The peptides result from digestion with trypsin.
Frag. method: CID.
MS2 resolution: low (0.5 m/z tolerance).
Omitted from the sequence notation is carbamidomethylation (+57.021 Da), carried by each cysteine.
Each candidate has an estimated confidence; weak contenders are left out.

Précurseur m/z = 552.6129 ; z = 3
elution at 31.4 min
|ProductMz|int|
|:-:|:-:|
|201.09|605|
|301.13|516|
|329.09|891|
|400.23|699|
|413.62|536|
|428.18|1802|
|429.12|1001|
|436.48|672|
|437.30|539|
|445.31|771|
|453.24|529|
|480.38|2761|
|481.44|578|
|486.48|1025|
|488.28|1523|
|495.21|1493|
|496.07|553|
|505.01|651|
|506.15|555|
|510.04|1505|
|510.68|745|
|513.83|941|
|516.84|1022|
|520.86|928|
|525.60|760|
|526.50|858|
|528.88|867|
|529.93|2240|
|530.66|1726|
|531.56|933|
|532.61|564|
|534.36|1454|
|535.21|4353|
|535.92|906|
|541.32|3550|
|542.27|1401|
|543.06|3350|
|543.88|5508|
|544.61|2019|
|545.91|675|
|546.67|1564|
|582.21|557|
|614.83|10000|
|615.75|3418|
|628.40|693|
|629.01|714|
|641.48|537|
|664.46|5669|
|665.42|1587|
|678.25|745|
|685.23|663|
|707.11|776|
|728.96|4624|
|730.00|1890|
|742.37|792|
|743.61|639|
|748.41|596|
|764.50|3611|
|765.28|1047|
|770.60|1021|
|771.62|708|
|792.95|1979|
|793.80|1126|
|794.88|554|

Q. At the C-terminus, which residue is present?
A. Lysine (K).

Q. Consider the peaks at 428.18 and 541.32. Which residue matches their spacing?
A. The observed gap, 113.14, agrees with the residue mass of leucine or isoleucine (L/I), 113.08.

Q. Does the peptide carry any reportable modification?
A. No, nothing to report.

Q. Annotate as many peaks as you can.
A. b4 at 329.09, b5 at 428.18, y9++ at 480.38, y14+++ at 486.48, y15+++ at 510.04, y10++ at 529.93, b6 at 541.32, b6 isotope at 542.27, parent-H2O+++ at 546.67, y12++ at 614.83, y13++ at 664.46, y14++ at 728.96, y15++ at 764.50, y16++ at 792.95

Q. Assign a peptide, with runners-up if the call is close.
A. AGAEVIGVSGDTVESHK (0.99)

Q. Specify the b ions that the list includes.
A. b4, b5 and b6.

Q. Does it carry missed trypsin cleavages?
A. There are none.

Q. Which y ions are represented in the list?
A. y9, y10, y12, y13, y14, y15 and y16.